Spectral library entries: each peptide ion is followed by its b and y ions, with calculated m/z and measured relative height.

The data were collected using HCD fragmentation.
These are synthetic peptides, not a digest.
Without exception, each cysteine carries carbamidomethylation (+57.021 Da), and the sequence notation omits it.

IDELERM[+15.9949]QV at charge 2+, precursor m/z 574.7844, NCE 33
(118.09, 5.0) [y1] (229.12, 100.0) [b2] (358.16, 53.0) [b3] (393.18, 4.0) [y3]
(460.73, 11.0) [y7^2] (471.24, 4.0) [b4] (549.28, 24.0) [y4] (678.32, 49.0) [y5]
(791.41, 40.0) [y6] (903.42, 19.0) [b7] (920.45, 58.0) [y7] (1031.48, 5.0) [b8]
(1035.48, 89.0) [y8]

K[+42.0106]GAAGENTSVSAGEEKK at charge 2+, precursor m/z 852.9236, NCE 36
(147.11, 3.0) [y1] (228.13, 38.0) [b2] (275.21, 12.0) [y2] (299.17, 100.0) [b3]
(370.21, 4.0) [b4] (404.25, 4.0) [y3] (590.31, 21.0) [y5] (661.35, 11.0) [y6]
(748.38, 34.0) [y7] (847.45, 6.0) [y8] (934.48, 20.0) [y9] (1035.53, 5.0) [y10]
(1149.57, 11.0) [y11] (1406.68, 5.0) [y14] (1534.73, 4.0) [y16]

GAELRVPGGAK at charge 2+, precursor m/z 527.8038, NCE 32
(129.07, 4.0) [b2] (147.11, 13.0) [y1] (218.15, 4.0) [y2] (258.11, 4.0) [b3]
(275.17, 2.0) [y3] (332.19, 2.0) [y4] (399.25, 12.0) [y8^2] (419.23, 2.0) [b9^2]
(429.25, 11.0) [y5] (454.75, 2.0) [b10^2] (463.77, 5.0) [y9^2] (499.29, 3.0) [y10^2]
(527.29, 10.0) [b5] (528.31, 100.0) [y6] (626.36, 8.0) [b6] (684.42, 3.0) [y7]
(780.44, 4.0) [b8] (797.50, 4.0) [y8] (837.46, 9.0) [b9] (908.49, 18.0) [b10]

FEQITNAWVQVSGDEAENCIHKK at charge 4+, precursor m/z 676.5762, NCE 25
(147.11, 2.0) [y1] (275.21, 2.0) [y2] (277.12, 9.0) [b2] (343.19, 1.0) [y5^2]
(400.22, 2.0) [y6^2] (405.18, 10.0) [b3] (412.27, 2.0) [y3] (463.21, 3.0) [y12^3]
(496.24, 9.0) [y13^3] (500.26, 2.0) [y8^2] (518.26, 9.0) [b4] (538.92, 6.0) [y14^3]
(564.78, 3.0) [y9^2] (571.95, 8.0) [y15^3] (619.31, 4.0) [b5] (622.29, 2.0) [y10^2]
(633.97, 3.0) [y16^3] (650.80, 18.0) [y11^2] (685.38, 1.0) [y5] (694.32, 72.0) [y12^2]
(733.35, 5.0) [b6] (743.85, 66.0) [y13^2] (804.39, 43.0) [b7] (807.88, 100.0) [y14^2]
(809.73, 2.0) [y21^3] (857.41, 69.0) [y15^2] (928.47, 1.0) [y7] (950.45, 11.0) [y16^2]
(985.97, 3.0) [y17^2] (990.47, 21.0) [b8] (999.50, 2.0) [y8] (1042.99, 2.0) [y18^2]
(1089.54, 4.0) [b9] (1093.52, 2.0) [y19^2] (1217.59, 3.0) [b10] (1387.63, 1.0) [y12]

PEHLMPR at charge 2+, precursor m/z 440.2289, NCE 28
(175.12, 11.0) [y1] (227.10, 8.0) [b2] (272.17, 5.0) [y2] (327.18, 100.0) [y5^2]
(364.16, 6.0) [b3] (391.70, 7.0) [y6^2] (403.21, 20.0) [y3] (477.25, 5.0) [b4]
(516.30, 30.0) [y4] (653.36, 37.0) [y5] (782.40, 13.0) [y6]

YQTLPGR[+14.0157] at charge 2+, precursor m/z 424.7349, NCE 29
(189.13, 28.0) [y1] (246.16, 2.0) [y2] (292.13, 21.0) [b2] (343.21, 42.0) [y3]
(393.18, 5.0) [b3] (456.29, 15.0) [y4] (557.34, 100.0) [y5] (685.40, 7.0) [y6]

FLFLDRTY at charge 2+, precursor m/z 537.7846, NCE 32
(261.16, 23.0) [b2] (407.71, 2.0) [y6^2] (408.23, 2.0) [b3] (439.23, 9.0) [y3]
(554.26, 18.0) [y4] (667.34, 33.0) [y5] (814.41, 100.0) [y6] (927.49, 11.0) [y7]